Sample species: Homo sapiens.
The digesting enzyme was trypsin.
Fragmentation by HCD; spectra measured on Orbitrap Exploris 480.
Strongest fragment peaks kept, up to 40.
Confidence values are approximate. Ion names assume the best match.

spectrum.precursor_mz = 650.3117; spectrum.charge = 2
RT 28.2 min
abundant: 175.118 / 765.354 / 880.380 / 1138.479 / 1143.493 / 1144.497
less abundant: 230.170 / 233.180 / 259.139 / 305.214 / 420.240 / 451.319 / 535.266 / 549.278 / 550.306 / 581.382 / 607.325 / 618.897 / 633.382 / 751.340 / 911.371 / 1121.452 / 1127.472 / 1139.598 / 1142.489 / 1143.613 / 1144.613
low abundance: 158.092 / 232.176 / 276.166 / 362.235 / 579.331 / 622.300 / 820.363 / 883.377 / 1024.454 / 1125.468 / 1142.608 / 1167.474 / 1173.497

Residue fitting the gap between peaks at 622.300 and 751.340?
The two peaks differ by 129.040; this matches glutamate (E), residue mass 129.043.

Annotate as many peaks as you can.
m/z 175.118: y1
m/z 276.166: y2
m/z 549.278: y4
m/z 765.354: y6
m/z 880.380: y7
m/z 420.240: b1
m/z 535.266: b2
m/z 622.300: b3
m/z 751.340: b4
m/z 911.371: b5
m/z 1024.454: b6
m/z 158.092: y1-NH3
m/z 259.139: y2-NH3
m/z 883.377: a5
m/z 305.214: whole tag

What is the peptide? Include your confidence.
[+304.2071]-DDSEC[+57.0215]ITR (99%)